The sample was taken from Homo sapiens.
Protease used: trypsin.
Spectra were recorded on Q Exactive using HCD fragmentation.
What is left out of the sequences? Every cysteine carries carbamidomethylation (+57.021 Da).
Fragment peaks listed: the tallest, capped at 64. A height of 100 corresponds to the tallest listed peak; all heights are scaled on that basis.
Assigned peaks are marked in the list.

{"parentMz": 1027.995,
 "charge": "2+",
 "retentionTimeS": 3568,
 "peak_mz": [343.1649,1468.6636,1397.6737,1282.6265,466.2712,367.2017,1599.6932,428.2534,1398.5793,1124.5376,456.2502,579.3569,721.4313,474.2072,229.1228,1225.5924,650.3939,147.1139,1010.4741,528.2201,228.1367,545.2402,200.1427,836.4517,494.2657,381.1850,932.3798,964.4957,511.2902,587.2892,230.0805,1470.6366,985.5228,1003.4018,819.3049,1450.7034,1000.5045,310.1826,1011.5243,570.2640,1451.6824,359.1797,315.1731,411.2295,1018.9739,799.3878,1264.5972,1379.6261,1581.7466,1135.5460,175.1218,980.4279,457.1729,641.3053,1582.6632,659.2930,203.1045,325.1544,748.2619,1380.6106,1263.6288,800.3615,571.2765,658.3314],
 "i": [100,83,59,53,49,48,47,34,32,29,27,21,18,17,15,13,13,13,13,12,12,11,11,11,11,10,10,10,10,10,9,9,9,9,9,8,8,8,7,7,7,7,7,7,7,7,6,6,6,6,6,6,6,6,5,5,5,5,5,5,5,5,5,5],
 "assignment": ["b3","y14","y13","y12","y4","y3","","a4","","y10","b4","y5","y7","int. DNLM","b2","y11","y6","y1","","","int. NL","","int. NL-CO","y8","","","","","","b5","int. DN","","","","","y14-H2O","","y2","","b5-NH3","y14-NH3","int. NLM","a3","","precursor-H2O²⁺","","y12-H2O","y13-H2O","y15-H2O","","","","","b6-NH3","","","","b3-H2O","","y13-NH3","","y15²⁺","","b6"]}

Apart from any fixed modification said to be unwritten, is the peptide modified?
The answer is no.

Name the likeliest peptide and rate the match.
IDNLMADGTCQDAAIVGYK
Confidence: confident, 99%

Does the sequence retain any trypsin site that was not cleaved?
No missed sites.

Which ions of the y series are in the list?
y1, y2, y3, y4, y5, y6, y7, y8, y10, y11, y12, y13, y14 and y15.